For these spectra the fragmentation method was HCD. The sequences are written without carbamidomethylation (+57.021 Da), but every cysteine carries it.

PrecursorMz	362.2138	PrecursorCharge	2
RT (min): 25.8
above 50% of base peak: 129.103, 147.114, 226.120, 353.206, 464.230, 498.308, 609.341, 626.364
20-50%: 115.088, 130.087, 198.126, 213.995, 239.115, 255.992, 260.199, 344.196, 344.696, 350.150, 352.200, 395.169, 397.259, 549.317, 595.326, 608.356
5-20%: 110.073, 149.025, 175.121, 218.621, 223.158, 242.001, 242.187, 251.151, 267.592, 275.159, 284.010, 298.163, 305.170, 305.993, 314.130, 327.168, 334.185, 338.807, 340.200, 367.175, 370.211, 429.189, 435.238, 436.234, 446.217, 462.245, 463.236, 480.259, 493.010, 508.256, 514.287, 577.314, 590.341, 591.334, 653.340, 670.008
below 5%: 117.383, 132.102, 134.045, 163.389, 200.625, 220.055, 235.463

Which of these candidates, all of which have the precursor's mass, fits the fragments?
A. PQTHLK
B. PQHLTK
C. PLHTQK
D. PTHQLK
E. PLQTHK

A, i.e. PQTHLK. b and y ions matched to peaks: 9 for A, 5 for B, 3 for C, 5 for D and 3 for E.

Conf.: high, 98%
What each peak is:
- 110.073: imm(H)
- 129.103: y1-H2O
- 130.087: y1-NH3
- 147.114: y1
- 198.126: a2
- 223.158: internal HL-CO
- 226.120: b2
- 239.115: internal TH
- 242.187: y2-H2O
- 251.151: internal HL
- 260.199: y2
- 305.170: y5-NH3^2+
- 327.168: b3
- 352.200: internal THL
- 353.206: parent-H2O^2+
- 367.175: internal QTH
- 397.259: y3
- 436.234: a4
- 446.217: b4-H2O
- 464.230: b4
- 480.259: internal QTHL
- 498.308: y4
- 549.317: a5
- 577.314: b5
- 608.356: y5-H2O
- 609.341: y5-NH3
- 626.364: y5